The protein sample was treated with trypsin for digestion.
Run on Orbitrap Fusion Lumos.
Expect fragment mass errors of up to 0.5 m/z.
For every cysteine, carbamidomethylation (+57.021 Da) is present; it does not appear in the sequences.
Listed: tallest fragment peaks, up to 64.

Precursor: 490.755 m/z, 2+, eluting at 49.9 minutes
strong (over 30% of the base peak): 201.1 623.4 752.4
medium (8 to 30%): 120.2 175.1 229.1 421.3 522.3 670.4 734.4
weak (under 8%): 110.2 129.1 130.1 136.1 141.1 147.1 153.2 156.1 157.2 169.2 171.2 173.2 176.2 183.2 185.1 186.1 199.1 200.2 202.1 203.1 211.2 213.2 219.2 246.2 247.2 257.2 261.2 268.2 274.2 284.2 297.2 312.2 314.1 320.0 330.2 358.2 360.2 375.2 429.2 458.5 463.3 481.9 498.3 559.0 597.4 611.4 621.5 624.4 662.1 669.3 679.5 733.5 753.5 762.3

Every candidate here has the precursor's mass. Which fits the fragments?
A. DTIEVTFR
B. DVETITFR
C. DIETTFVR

The answer is C, DIETTFVR. Compare the matched b and y ions: 4 for A, 2 for B and 10 for C.

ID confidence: almost certain, 99%
Marked peaks: 201.1 (a(2)); 752.4 (y(6)); 623.4 (y(5)); 734.4 (y(6)-H2O); 229.1 (b(2)); 120.2 (imm(F)); 175.1 (y(1)); 522.3 (y(4)); 421.3 (y(3)); 330.2 (a(3)); 274.2 (y(2)); 753.5 (y(6) isotope); 358.2 (b(3)); 624.4 (y(5) isotope); 211.2 (b(2)-H2O); 257.2 (y(2)-NH3)